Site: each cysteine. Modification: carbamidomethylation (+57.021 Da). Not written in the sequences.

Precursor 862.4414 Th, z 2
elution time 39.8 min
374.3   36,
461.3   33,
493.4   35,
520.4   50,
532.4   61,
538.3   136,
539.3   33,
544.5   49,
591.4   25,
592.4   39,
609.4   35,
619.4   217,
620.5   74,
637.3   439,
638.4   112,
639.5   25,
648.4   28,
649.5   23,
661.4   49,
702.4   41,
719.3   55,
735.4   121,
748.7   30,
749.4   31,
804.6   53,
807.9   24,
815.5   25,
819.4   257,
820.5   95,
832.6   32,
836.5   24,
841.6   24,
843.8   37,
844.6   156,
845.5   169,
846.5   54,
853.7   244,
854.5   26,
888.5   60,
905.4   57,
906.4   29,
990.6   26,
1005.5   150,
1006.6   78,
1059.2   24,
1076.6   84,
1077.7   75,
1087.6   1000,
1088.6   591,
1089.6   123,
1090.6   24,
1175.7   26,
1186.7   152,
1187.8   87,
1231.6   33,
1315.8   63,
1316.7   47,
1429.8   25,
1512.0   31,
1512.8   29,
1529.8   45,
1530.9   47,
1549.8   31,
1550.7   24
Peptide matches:
  HGTLEVPEGPTLNFGR (prob. 0.99)
Molecular formula: C76H118N22O24 | Calculated mass: 1722.8689 Da | Precursor mass error: -0.4 ppm | Explained intensity: 64% | Cleavages seen: 7 of 15 | From protein: PROP1-like PPR domain-containing protein (TB927.1.2990, Q4GYS4) | Position in protein: 946-961
What each peak is: 493.4 [y4]; 520.4 [b5-H2O]; 538.3 [b5]; 539.3 [b5 iso1]; 544.5 [y10 2+]; 609.4 [a6]; 619.4 [b6-H2O]; 620.5 [b6-H2O iso1]; 637.3 [b6]; 638.4 [b6 iso1]; 845.5 [b8-H2O]; 846.5 [b8-H2O iso1]; 853.7 [p-H2O 2+]; 990.6 [y9]; 1087.6 [y10]; 1088.6 [y10 iso1]; 1186.7 [y11]; 1187.8 [y11 iso1]; 1231.6 [b12]; 1315.8 [y12]; 1316.7 [y12 iso1]; 1529.8 [y14]; 1530.9 [y14 iso1]; 1549.8 [b15]; 1550.7 [b15 iso1]

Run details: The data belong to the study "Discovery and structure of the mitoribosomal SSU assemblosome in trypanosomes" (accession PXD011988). The material is from Trypanosoma brucei brucei TREU927. Sample details: strain: TREU927; material: affinity-purified mitoribosomal small subunit assembly intermediate. The protease here was trypsin. MS instrument: LTQ Orbitrap Elite. Fragment tolerance: 0.5 m/z.